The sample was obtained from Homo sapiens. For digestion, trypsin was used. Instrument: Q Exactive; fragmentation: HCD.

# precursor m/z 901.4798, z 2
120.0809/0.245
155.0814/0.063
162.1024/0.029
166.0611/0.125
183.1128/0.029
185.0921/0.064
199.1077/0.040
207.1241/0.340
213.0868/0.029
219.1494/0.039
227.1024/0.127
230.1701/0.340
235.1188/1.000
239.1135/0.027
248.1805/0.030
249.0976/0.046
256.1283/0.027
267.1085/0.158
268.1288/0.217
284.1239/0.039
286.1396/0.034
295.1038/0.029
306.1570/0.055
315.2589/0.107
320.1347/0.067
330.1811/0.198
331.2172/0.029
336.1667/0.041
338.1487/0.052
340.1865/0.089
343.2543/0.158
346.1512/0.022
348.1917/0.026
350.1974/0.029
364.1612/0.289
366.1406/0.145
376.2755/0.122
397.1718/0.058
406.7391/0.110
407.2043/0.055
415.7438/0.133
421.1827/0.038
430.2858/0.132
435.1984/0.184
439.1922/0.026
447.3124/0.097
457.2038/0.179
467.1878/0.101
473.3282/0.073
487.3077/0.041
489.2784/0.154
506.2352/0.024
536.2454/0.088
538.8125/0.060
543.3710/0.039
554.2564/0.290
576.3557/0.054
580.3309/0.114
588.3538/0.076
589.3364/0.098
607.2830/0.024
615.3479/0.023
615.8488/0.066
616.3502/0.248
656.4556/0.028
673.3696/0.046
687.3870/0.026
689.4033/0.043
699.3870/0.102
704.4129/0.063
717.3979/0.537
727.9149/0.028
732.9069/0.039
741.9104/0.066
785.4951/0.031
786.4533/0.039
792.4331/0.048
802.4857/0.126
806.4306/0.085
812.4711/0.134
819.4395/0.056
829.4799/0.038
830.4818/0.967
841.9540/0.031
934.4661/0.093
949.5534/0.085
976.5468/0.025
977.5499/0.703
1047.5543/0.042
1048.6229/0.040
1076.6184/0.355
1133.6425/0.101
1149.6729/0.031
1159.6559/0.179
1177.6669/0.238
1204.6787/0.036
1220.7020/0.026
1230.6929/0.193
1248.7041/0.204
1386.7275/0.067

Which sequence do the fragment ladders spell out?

The precursor appears at m/z 901.4798 with charge 2+; its neutral mass is 1800.945 Da.

Here is the b series, read from the N-terminus and starting from a proton (1.007):
b1 343.2543: +342.2470 = L/I with the terminal +229.16
b2 430.2858: +87.0315 = S
b3 487.3077: +57.0219 = G
b4 616.3502: +129.0425 = E
b5 717.3979: +101.0477 = T
b6 830.4818: +113.0839 = L/I
b7 977.5499: +147.0681 = F
b8 1076.6184: +99.0685 = V
b9 1177.6669: +101.0485 = T
b10 1248.7041: +71.0372 = A
From the last b ion up to MH+ less water: 535.24 = an unresolved gap

From these steps alone: [TMT6plex]-LSGETLFVTA<gap 535.24>. Mass does not tell L from I, so L stands for either.

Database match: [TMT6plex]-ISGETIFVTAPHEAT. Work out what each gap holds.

The gap of 535.24 is PHEAT, calculated 535.239.
Whole peptide: calculated 1800.946 Da, measured 1800.945.

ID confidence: confident, 99%
Assigned peaks:
m/z 457.2038: y4
m/z 554.2564: y5
m/z 343.2543: b1
m/z 430.2858: b2
m/z 487.3077: b3
m/z 616.3502: b4
m/z 717.3979: b5
m/z 830.4818: b6
m/z 977.5499: b7
m/z 1076.6184: b8
m/z 1177.6669: b9
m/z 1248.7041: b10
m/z 741.9104: b12++
m/z 806.4306: b13++
m/z 841.9540: b14++
m/z 439.1922: y4-H2O
m/z 536.2454: y5-H2O
m/z 607.2830: y6-H2O
m/z 699.3870: b5-H2O
m/z 812.4711: b6-H2O
m/z 1159.6559: b9-H2O
m/z 1230.6929: b10-H2O
m/z 732.9069: b12-H2O++
m/z 315.2589: a1
m/z 588.3538: a4
m/z 689.4033: a5
m/z 802.4857: a6
m/z 949.5534: a7
m/z 1048.6229: a8
m/z 1149.6729: a9
m/z 1220.7020: a10
m/z 207.1241: internal PH-CO
m/z 235.1188: internal PH
m/z 239.1135: internal HE-CO
m/z 249.0976: internal HE-H2O
m/z 267.1085: internal HE
m/z 306.1570: internal APH
m/z 320.1347: internal HEA-H2O
m/z 330.1811: internal FVT-H2O
m/z 338.1487: internal HEA
m/z 346.1512: internal PHE-H2O
m/z 348.1917: internal FVT
m/z 364.1612: internal PHE
m/z 407.2043: internal TAPH
m/z 435.1984: internal APHE
m/z 120.0809: imm F
m/z 230.1701: whole tag